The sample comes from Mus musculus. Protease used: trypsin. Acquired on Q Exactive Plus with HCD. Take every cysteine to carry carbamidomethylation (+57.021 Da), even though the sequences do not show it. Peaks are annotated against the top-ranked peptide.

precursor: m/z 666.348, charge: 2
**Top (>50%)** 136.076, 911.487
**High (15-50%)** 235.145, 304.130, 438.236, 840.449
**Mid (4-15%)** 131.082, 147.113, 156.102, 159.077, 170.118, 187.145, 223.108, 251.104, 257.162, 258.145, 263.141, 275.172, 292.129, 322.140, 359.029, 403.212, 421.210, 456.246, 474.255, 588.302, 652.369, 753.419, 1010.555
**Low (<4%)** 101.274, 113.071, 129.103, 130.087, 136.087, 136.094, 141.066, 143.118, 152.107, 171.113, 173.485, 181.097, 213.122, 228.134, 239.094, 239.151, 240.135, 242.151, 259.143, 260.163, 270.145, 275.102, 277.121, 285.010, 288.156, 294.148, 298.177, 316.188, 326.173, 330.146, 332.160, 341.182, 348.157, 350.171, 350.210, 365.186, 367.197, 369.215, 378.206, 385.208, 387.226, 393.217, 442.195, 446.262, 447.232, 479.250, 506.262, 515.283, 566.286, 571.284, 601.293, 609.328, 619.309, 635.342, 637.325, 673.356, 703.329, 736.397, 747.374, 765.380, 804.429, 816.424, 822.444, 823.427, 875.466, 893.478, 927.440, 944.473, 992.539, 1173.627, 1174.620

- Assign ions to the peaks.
    147.113 y1+
  275.172 y2+
  438.236 y3+
  652.369 y4+
  753.419 y5+
  840.449 y6+
  911.487 y7+
  456.246 y7++
  1010.555 y8+
  1173.627 y9+
  159.077 b2+
  322.140 b3+
  421.210 b4+
  129.103 y1-H2O+
  130.087 y1-NH3+
  257.162 y2-H2O+
  258.145 y2-NH3+
  635.342 y4-NH3+
  736.397 y5-NH3+
  822.444 y6-H2O+
  823.427 y6-NH3+
  893.478 y7-H2O+
  992.539 y8-H2O+
  141.066 b2-H2O+
  304.130 b3-H2O+
  131.082 a2+
  294.148 a3+
  393.217 a4+
  143.118 internal-VA-CO
  171.113 internal-VA
  223.108 internal-SY-CO
  235.145 internal-YV-CO
  251.104 internal-SY
  263.141 internal-YV
  292.129 internal-YQ
  298.177 internal-TK[hydroxyisobutyryl]-H2O
  316.188 internal-TK[hydroxyisobutyryl]
  332.160 internal-SYV-H2O
  350.171 internal-SYV
  350.210 internal-K[hydroxyisobutyryl]Y-CO
  378.206 internal-K[hydroxyisobutyryl]Y
  474.255 internal-ASTK[hydroxyisobutyryl]
  479.250 internal-TK[hydroxyisobutyryl]Y
  506.262 internal-K[hydroxyisobutyryl]YQ
  566.286 internal-STK[hydroxyisobutyryl]Y
  136.076 imm. Y
  1174.620 y9+ isotope

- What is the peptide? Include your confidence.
  ASYVASTK[hydroxyisobutyryl]YQK
Assignment confidence: 90%
Alternatives: none in contention